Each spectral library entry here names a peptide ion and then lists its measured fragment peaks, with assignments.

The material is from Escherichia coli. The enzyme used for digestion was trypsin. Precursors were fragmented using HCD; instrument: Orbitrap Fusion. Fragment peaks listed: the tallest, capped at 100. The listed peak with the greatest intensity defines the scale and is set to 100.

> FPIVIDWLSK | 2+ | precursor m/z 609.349
120.080 : 89.6 F immonium
124.095 : 4.4
129.066 : 5.2
129.102 : 16.7 y1-H2O
130.065 : 5.3
130.086 : 10.8 y1-NH3
132.800 : 4.1
136.075 : 9.7
138.523 : 4.4
143.117 : 18.5
144.911 : 4.1
147.112 : 24.4 y1
152.931 : 4.1
157.133 : 5.2
159.011 : 4.2
159.076 : 6.7
159.091 : 11.2 W immonium
159.112 : 5.3
163.111 : 18.1
169.133 : 4.9
171.112 : 11.5
173.447 : 6.8
173.456 : 40.1
175.118 : 19.4
183.149 : 83.6 internal PI-CO
185.055 : 4.9
185.128 : 8.4
185.164 : 23.0 internal IV-CO
187.144 : 6.9
200.466 : 4.7
201.123 : 5.2 internal LS
211.144 : 75.4 internal PI
213.050 : 6.6
213.159 : 13.5 internal IV
216.133 : 10.5 y2-H2O
216.388 : 5.0
217.133 : 86.9 a2
229.118 : 6.8 internal ID
230.077 : 37.7
234.144 : 41.5 y2
245.128 : 95.6 b2
249.084 : 5.0
258.145 : 5.3
300.749 : 6.2
304.161 : 5.9
307.510 : 5.4
310.212 : 31.5 internal PIV
339.200 : 6.4
343.161 : 6.2
347.228 : 17.9 y3
358.212 : 36.9 b3
415.197 : 13.1 internal IDW
417.206 : 5.2
429.284 : 5.3 a4
430.287 : 7.1
457.280 : 16.7 b4
461.237 : 6.1
476.776 : 11.1
495.303 : 6.8
514.264 : 7.9 internal VIDW
532.315 : 9.9
533.308 : 33.2 y4
535.815 : 36.4 y9(2+)
536.317 : 60.8
557.313 : 7.4
557.650 : 9.1
573.334 : 18.1
576.340 : 6.5
627.343 : 9.5
648.334 : 22.1 y5
660.367 : 51.1
725.702 : 7.6
740.957 : 13.9
741.458 : 16.2
741.960 : 18.1
747.703 : 6.2
758.730 : 7.4
759.437 : 25.1
761.421 : 54.6 y6
797.998 : 12.9
824.483 : 6.1
859.113 : 11.9
859.446 : 24.6
859.782 : 17.9
860.117 : 27.0
860.483 : 100.0 y7
860.783 : 35.4
873.520 : 10.6
950.536 : 18.4
952.544 : 21.7
955.552 : 8.5 y8-H2O
973.569 : 66.0 y8
1017.584 : 10.6
1018.007 : 7.5
1064.624 : 10.8
1065.626 : 11.5
1070.624 : 8.1 y9
1071.626 : 12.0
1087.037 : 6.0
1134.686 : 6.4
Chance of being right: 99%

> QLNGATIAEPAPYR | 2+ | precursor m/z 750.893
129.066 : 8.6 internal GA
129.102 : 7.5
130.086 : 6.1
136.076 : 23.8 Y immonium
141.066 : 6.4
147.113 : 11.9
149.074 : 18.9
159.091 : 11.8
169.133 : 6.0
171.113 : 5.9
172.071 : 9.7 internal NG
173.092 : 10.0 internal AT
173.128 : 7.8
175.119 : 28.9 y1
186.087 : 15.5
187.144 : 5.8 internal TI-CO
196.144 : 28.3
197.128 : 41.9 internal TI-H2O
207.113 : 7.9
214.155 : 78.7 a2
215.139 : 7.9 internal TI
224.139 : 31.3 b2-H2O
225.123 : 16.0 b2-NH3
230.096 : 9.4
242.150 : 49.2 b2
243.079 : 9.1
243.108 : 9.1 internal NGA
244.165 : 8.0
258.091 : 22.8
258.145 : 9.1
260.106 : 19.1
263.139 : 6.5
265.118 : 6.5
311.172 : 7.4
315.130 : 12.9
326.146 : 13.9
338.182 : 16.3 y2
339.166 : 29.0 b3-NH3
341.173 : 9.6
344.157 : 6.5 internal NGAT
356.193 : 14.0 b3
369.140 : 7.4
386.166 : 6.5
395.204 : 10.4 b4-H2O
396.187 : 66.6 b4-NH3
405.159 : 7.2
418.208 : 15.1 y3-NH3
422.203 : 12.0
435.235 : 26.6 y3
439.230 : 11.3
466.241 : 7.9 b5-H2O
467.225 : 20.4 b5-NH3
469.231 : 6.1
484.250 : 6.0 b5
533.237 : 12.9
548.271 : 12.9
550.264 : 27.0
567.288 : 8.2 b6-H2O
568.276 : 11.3 b6-NH3
586.298 : 9.4 y5-NH3
603.325 : 100.0 y5
663.345 : 9.2
713.393 : 13.5
722.361 : 9.5
723.353 : 10.8
724.366 : 9.7
732.368 : 37.1 y6
734.378 : 30.2
741.889 : 22.0 p-H2O(2+)
742.391 : 26.5 p-H2O(2+) M+1
742.892 : 38.1 p-H2O(2+) M+2
745.354 : 7.6
745.854 : 8.7
803.405 : 80.2 y7
842.451 : 6.1
843.455 : 6.5
916.488 : 36.8 y8
949.928 : 6.2
954.534 : 9.3
957.541 : 5.8
966.472 : 13.1
967.474 : 13.8
997.950 : 16.5
1017.535 : 54.7 y9
1018.538 : 57.6 y9 M+1
1037.504 : 7.5
1038.509 : 7.9
1088.576 : 11.4 y10
1089.572 : 15.1 y10 M+1
1117.596 : 8.8
1145.592 : 25.3 y11
1146.596 : 25.4 y11 M+1
1147.599 : 28.4 y11 M+2
1174.567 : 6.2
1243.617 : 8.4
1259.637 : 51.1 y12
1260.640 : 60.2 y12 M+1
1261.643 : 61.0 y12 M+2
1488.692 : 7.9
1490.692 : 7.0
Chance of being right: 99%

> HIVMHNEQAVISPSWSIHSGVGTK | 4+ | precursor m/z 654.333
159.091 : 37.8 W immonium
173.457 : 29.0
175.118 : 31.2
185.164 : 22.6
187.143 : 61.7
199.180 : 28.6
201.123 : 26.1
213.086 : 17.8
215.138 : 25.7
223.154 : 48.8 a2
227.175 : 77.4
228.133 : 15.7
229.154 : 100.0
230.113 : 22.8
231.160 : 27.5
240.097 : 16.3
251.120 : 43.5
251.149 : 45.4 b2
263.105 : 37.8
276.165 : 16.0
302.149 : 15.1
317.108 : 26.1
366.683 : 20.8 b6(2+)
398.217 : 19.5
398.718 : 32.2
400.224 : 28.2
410.171 : 19.4
431.204 : 36.0 b7(2+)
460.250 : 16.0
475.260 : 14.5
481.233 : 18.0
481.734 : 34.9
482.235 : 47.2
488.213 : 18.7
495.233 : 38.7 b8(2+)
530.752 : 56.8 b9(2+)
531.252 : 57.8 b9(2+) M+1
536.282 : 16.2 y10(2+)
538.778 : 15.7
548.303 : 30.9 y6
553.285 : 61.2
556.257 : 16.5
580.285 : 32.0 b10(2+)
580.786 : 38.7 b10(2+) M+1
581.294 : 39.2
628.323 : 35.0 y12(2+)
637.328 : 17.5
646.332 : 18.7
647.322 : 15.4
647.825 : 17.4
650.330 : 15.4
651.080 : 15.2
651.333 : 34.8
651.582 : 44.6
651.833 : 48.3
652.009 : 15.6
652.320 : 26.0
671.838 : 20.5 y13(2+)
672.341 : 29.2 y13(2+) M+1
672.844 : 43.5 y13(2+) M+2
675.374 : 36.9
681.345 : 15.3
685.361 : 41.4 y7
728.381 : 16.2 y14(2+)
729.386 : 21.1
739.359 : 15.6
779.361 : 14.9
794.425 : 25.9
795.419 : 29.5
796.429 : 44.0
797.432 : 69.8
798.437 : 78.7 y8
815.944 : 16.4
822.443 : 43.8
829.443 : 15.0
869.476 : 18.8
870.929 : 28.8
885.474 : 29.5 y9
892.448 : 23.5
893.466 : 29.2
911.432 : 14.8
913.441 : 16.1
924.954 : 20.7
932.466 : 16.7
961.457 : 41.5
962.457 : 51.1
963.461 : 95.9
967.491 : 20.9
969.510 : 24.7
971.523 : 29.0
974.532 : 22.2
1045.535 : 15.5
1058.504 : 14.6
1060.500 : 19.3 b9
1063.504 : 18.6
1074.511 : 18.1
1076.522 : 25.7
1161.583 : 19.6
1255.646 : 20.5 y12
1258.642 : 18.9
Chance of being right: 99%